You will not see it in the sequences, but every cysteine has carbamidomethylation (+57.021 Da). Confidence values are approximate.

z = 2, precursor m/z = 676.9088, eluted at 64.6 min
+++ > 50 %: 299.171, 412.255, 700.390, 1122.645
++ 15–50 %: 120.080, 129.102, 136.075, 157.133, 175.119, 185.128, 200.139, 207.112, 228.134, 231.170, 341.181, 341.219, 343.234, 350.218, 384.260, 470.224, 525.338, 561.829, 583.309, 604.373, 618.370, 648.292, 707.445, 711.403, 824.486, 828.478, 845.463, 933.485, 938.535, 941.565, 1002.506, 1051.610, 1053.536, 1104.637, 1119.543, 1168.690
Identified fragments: 231.17 [y2 +IV]; 700.39 [y6]; 828.48 [y7 +K]; 941.57 [y8 +L]; 1168.69 [y10 +NL]; 185.13 [b2 +IA]; 299.17 [b3 +N]; 412.26 [b4 +L]; 525.34 [b5 +L]; 1122.65 [b10]; 561.83 [b10++]; 618.37 [b11++ +I]; 1104.64 [b10-H2O]; 157.13 [a2]; 384.26 [a4]; 200.14 [int. NL-CO]; 228.13 [int. NL]; 341.18 [int. KPD]; 341.22 [int. NLL]; 470.22 [int. PDKE]; 583.31 [int. PDKEI]
Hits:
#1 IANLLKPDKEIV: high
Calculated monoisotopic mass: 1351.8075 Da
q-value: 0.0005
Protein: Retinol-binding protein 1 (RBP1, P09455)
Residues: 33-44
Precursor neutral mass: 1351.803 Da
Termini: one end was not made by the enzyme
Order not shown by the fragments: I1-A2, P7-E10

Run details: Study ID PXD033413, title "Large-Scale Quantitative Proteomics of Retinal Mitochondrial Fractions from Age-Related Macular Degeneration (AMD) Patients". The specimen is from Homo sapiens. Recorded for this sample: material: retinal pigment epithelium, organelle-enriched fraction; clinical group: early AMD (Minnesota Grading System stage 2). enzyme=trypsin. MS/MS acquired on Orbitrap Fusion Lumos.